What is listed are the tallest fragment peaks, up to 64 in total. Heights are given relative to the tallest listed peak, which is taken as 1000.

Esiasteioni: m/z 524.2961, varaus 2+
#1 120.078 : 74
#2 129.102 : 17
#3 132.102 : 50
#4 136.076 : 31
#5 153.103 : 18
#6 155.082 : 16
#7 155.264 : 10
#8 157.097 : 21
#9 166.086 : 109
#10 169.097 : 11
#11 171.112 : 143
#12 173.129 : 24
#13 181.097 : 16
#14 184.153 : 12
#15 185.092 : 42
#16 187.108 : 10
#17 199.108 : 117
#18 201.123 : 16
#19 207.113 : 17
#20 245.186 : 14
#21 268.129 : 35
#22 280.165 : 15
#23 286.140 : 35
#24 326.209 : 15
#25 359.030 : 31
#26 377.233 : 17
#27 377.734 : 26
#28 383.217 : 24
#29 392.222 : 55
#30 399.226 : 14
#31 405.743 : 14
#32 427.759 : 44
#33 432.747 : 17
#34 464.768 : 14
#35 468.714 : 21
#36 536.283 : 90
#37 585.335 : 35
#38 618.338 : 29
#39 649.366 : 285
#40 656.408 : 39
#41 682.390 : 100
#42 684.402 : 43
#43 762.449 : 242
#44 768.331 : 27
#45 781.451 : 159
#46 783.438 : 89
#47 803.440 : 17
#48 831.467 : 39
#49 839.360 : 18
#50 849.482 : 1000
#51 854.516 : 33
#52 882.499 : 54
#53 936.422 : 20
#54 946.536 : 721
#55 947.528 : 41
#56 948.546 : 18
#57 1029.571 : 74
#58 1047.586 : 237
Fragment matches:
157.097,int PS-CO
166.086,y1
171.112,a2
173.129,int SL-CO
181.097,b2-H2O
185.092,int PS
199.108,b2
201.123,int SL
268.129,b3-H2O
286.140,b3
383.217,b7-H2O²⁺
392.222,b7²⁺
399.226,b4
432.747,b8-H2O²⁺
464.768,y8-H2O²⁺
536.283,y4
649.366,y5
682.390,int PSLLRD
762.449,y6
783.438,b7
831.467,y7-H2O
849.482,y7
882.499,b8
946.536,y8
1047.586,parent
Ranked matches:
- TPSLLRDVF (prob. 0.99)
Modifications: none | Molecular formula: C48H78N12O14 | Monoisotopic mass: 1046.5760 Da | Explained intensity: 78% | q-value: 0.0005 | Source protein: BH3-interacting domain death agonist (BID, P55957) | Species: Homo sapiens | Neutral mass: 1046.578 Da

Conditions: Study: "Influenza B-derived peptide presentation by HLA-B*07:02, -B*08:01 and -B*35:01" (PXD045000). Sample: Homo sapiens. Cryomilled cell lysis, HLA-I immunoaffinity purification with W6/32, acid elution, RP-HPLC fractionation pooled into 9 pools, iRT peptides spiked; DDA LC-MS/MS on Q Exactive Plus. Sample conditions: strain: C1R.B*07:02; material: B-lymphoblastoid cells; genotype: transfected with HLA-B*07:02; treatment: uninfected; extract: HLA class I peptides immunopurified with W6/32 antibody; fraction: pool 2. Undigested sample; no protease applied.